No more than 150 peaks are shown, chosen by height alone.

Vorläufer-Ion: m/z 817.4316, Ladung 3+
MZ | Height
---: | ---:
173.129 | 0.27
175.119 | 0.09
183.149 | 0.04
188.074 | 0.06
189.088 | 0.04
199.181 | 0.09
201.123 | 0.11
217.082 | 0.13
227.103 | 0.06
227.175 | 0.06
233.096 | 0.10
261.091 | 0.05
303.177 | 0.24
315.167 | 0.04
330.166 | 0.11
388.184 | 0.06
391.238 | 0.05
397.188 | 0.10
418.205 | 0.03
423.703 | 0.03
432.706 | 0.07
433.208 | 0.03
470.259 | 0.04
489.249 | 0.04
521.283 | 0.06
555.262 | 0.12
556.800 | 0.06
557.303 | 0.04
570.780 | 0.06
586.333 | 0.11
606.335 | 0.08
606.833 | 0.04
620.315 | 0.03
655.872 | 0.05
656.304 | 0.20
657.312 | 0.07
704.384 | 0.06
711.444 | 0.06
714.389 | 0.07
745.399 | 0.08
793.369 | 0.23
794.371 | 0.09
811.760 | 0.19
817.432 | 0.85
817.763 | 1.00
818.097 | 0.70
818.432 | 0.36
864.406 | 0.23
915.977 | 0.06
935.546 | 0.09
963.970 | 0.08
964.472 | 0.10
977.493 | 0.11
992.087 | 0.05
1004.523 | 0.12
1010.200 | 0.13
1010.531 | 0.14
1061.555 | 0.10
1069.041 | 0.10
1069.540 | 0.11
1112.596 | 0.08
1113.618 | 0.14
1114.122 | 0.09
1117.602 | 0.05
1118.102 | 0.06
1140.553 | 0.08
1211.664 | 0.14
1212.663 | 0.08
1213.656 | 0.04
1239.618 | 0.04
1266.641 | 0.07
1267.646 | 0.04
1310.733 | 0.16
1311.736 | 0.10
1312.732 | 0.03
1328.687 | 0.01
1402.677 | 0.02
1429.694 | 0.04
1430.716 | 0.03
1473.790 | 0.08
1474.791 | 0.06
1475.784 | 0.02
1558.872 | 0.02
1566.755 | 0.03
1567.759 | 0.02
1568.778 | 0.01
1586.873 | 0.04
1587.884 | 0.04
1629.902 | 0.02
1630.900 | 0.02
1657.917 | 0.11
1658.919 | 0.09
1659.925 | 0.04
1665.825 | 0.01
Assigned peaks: 175.119 -> y1; 303.177 -> y3; 418.205 -> y4; 555.262 -> y5; 656.304 -> y6; 793.369 -> y7; 397.188 -> y7++; 864.406 -> y8; 432.706 -> y8++; 977.493 -> y9; 489.249 -> y9++; 1140.553 -> y10; 570.780 -> y10++; 1239.618 -> y11; 620.315 -> y11++; 1004.523 -> y18++; 1117.602 -> y20++; 217.082 -> b2; 330.166 -> b3; 521.283 -> b9++; 1112.596 -> b10; 556.800 -> b10++; 1211.664 -> b11; 606.335 -> b11++; 1310.733 -> b12; 655.872 -> b12++; 1473.790 -> b13; 1586.873 -> b14; 1657.917 -> b15; 388.184 -> y7-H2O++; 423.703 -> y8-H2O++; 189.088 -> a2; 811.760 -> precursor-NH3+++; 817.432 -> precursor+++; 199.181 -> int LI-CO; 227.175 -> int LI; 433.208 -> y8++ M+1; 557.303 -> b10++ M+1; 606.833 -> b11++ M+1; 657.312 -> y6 M+1; 794.371 -> y7 M+1; 817.763 -> precursor+++ M+1; 818.097 -> precursor+++ M+2; 818.432 -> precursor+++ M+3; 1118.102 -> y20++ M+1; 1212.663 -> b11 M+1; 1213.656 -> b11 M+2; 1311.736 -> b12 M+1; 1312.732 -> b12 M+2; 1474.791 -> b13 M+1; 1475.784 -> b13 M+2; 1587.884 -> b14 M+1; 1658.919 -> b15 M+1; 1659.925 -> b15 M+2
Candidates, best first:
1. SELIEAIREAVVYLAHTHDGAR - 99%
Elemental formula: C107H172N32O34
Monoisotopic mass: 2449.2714 Da
Mass error: +0.7 ppm
Intensity explained: 72%
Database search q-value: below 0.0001
Precursor neutral mass: 2449.273 Da
Order taken from the database: S1-E2, E5-E9, G20-A21
Probably mixed in: SINPLGGFVHYGEVTNDFIMLK [z=3] - 201.123 -> b2; 315.167 -> b3; 391.238 -> y3; 1266.641 -> y11; 1429.694 -> y12; 1566.755 -> y13; 1665.825 -> y14

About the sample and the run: The sample material stems from Mus musculus. Sample conditions: material: nuclear extract; extract: GFP-trap immunoprecipitate. The digesting enzyme was trypsin. Instrument = Q Exactive HF-X; fragmentation = HCD.